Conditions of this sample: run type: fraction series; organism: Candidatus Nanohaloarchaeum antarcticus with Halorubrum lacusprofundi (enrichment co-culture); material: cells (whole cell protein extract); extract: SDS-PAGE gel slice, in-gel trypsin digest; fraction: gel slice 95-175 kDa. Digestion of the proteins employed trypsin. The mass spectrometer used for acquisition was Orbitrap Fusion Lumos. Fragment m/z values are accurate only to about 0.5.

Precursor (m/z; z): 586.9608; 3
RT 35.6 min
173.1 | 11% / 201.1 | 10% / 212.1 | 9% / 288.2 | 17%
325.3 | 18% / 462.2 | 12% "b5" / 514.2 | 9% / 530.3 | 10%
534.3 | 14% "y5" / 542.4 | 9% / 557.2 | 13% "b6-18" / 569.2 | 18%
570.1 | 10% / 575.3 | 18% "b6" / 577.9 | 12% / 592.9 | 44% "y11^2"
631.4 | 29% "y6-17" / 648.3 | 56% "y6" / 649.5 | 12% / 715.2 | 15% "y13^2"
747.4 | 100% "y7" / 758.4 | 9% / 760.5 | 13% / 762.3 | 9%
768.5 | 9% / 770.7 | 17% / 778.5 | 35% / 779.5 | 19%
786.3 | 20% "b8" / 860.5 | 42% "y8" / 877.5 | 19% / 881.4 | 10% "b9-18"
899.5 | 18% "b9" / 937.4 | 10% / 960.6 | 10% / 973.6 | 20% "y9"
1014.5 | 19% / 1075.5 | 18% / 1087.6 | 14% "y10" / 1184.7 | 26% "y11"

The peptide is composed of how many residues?
17 residues.

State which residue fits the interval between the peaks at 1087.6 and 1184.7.
The gap comes to 97.1. The residue that fits is proline (P), residue mass 97.1.

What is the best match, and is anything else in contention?
GSDAMIPNLLVNNGDTK
ID confidence: firm, 99%

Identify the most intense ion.
m/z 747.4, ion y7, the last 7 residues (VNNGDTK), charge 1+.

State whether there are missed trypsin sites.
No site was missed.

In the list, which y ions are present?
y5, y6, y7, y8, y9, y10, y11 and y13.

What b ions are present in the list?
b5, b6, b8 and b9.